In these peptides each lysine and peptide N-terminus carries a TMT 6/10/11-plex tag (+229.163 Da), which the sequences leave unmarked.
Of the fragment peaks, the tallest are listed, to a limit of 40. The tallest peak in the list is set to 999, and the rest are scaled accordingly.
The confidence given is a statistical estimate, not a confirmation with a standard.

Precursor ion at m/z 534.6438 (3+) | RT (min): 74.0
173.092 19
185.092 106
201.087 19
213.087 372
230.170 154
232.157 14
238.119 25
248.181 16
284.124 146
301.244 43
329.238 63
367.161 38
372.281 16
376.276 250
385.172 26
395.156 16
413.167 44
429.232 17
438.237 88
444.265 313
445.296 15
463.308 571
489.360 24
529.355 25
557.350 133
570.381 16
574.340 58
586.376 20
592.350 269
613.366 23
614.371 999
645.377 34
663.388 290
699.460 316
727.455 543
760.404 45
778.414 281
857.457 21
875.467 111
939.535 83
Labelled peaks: 376.276 (y1 +K) | 463.308 (y2 +S) | 232.157 (y2²⁺) | 592.350 (y3 +E) | 663.388 (y4 +A) | 778.414 (y5 +D) | 875.467 (y6 +P) | 438.237 (y6²⁺) | 329.238 (b1 +V) | 444.265 (b2 +D) | 557.350 (b3 +I) | 614.371 (b4 +G) | 727.455 (b5 +L) | 939.535 (b7 +PD) | 445.296 (y2-H2O) | 574.340 (y3-H2O) | 645.377 (y4-H2O) | 760.404 (y5-H2O) | 857.457 (y6-H2O) | 429.232 (y6-H2O²⁺) | 301.244 (a1) | 529.355 (a3) | 586.376 (a4) | 699.460 (a5) | 173.092 (internal-AE-CO) | 185.092 (internal-PD-CO) | 201.087 (internal-AE) | 213.087 (internal-PD) | 284.124 (internal-PDA) | 413.167 (internal-PDAE) | 230.170 (intact tag)
Plausible peptides:
1. VDIGLPDAESK (0.99)
Elemental formula: C65[13C]8H122N14[15N]2O23 | Calculated mass: 1600.9078 Da | Mass error: +1.1 ppm | Bond coverage: 10 of 10 | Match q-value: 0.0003 | Organism: Drosophila melanogaster | Neutral mass: 1600.910 Da | Order not fixed by the main ion series: none

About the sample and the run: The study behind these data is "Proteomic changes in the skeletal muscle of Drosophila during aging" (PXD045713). Organism(s): Drosophila melanogaster. Thoraces (50 per sample) homogenised in 8 M urea, LysC/trypsin digestion, TMT 10-plex labelling, pooled, basic pH reverse-phase fractionation, acidic pH C18 nanoLC-MS/MS on Orbitrap Fusion, data-dependent HCD. Sample details: run type: fraction series; strain: w1118; material: thorax (skeletal muscle), male; mixed conditions: age 1 week and 8 weeks; fraction: 14. The peptides come from proteins digested with trypsin. Fragmentation: HCD; instrument: Orbitrap Fusion.